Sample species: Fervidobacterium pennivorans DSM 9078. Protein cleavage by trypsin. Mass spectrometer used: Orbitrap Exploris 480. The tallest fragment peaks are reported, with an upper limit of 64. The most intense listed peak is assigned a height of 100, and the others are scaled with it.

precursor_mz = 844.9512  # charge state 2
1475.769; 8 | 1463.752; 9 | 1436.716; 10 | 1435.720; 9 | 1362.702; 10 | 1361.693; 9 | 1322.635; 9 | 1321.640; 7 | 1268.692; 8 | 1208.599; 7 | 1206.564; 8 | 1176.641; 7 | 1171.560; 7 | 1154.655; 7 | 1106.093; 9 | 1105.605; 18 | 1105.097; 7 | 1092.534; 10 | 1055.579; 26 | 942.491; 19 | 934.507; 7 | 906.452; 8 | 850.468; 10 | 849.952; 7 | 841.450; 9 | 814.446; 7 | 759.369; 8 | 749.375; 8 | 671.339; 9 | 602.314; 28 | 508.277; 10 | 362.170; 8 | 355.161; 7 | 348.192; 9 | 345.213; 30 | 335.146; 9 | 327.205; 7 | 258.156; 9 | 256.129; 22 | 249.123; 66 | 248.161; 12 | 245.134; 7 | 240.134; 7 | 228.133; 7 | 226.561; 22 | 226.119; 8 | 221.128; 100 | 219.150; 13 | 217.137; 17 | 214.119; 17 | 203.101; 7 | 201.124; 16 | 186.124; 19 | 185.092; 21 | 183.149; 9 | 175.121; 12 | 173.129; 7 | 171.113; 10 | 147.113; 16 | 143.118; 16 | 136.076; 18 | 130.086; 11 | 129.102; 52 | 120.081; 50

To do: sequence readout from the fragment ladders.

The neutral mass is 1687.888 Da for the 2+ precursor at m/z 844.9512.

y ions in order from the C-terminus, measured from water plus a proton (19.018):
y1 147.113: +128.095 = K
y2 248.161: +101.048 = T
y3 345.213: +97.052 = P
y4 508.277: +163.064 = Y
y5 671.339: +163.062 = Y
y7 841.450: +170.111 = a gap that could be A + V, or G + L/I
y8 942.491: +101.041 = T
y9 1055.579: +113.088 = L/I
y10 1154.655: +99.076 = V
y11 1268.692: +114.037 = N
The gap from the last y ion to the whole peptide (MH+) is 420.20, which corresponds to a gap of unknown composition

Sequence with mass gaps: {420.20}NVLT{170.111}YYPTK. L is written for L/I.

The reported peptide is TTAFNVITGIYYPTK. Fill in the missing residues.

420.20 = TTAF (calculated 420.201)
170.111 = GI (calculated 170.106)
Total: 1687.882 Da calculated, 1687.888 Da from the precursor.

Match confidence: high, 99%
Matched peaks: {"147.113": "y1 +K", "248.161": "y2 +T", "345.213": "y3 +P", "508.277": "y4 +Y", "671.339": "y5 +Y", "841.450": "y7 +GI", "942.491": "y8 +T", "1055.579": "y9 +I", "1154.655": "y10 +V", "1268.692": "y11 +N", "203.101": "b2 +TT", "129.102": "y1-H2O", "130.086": "y1-NH3", "327.205": "y3-H2O", "185.092": "b2-H2O", "256.129": "b3-H2O", "362.170": "internal YPT", "120.081": "imm. F", "136.076": "imm. Y"}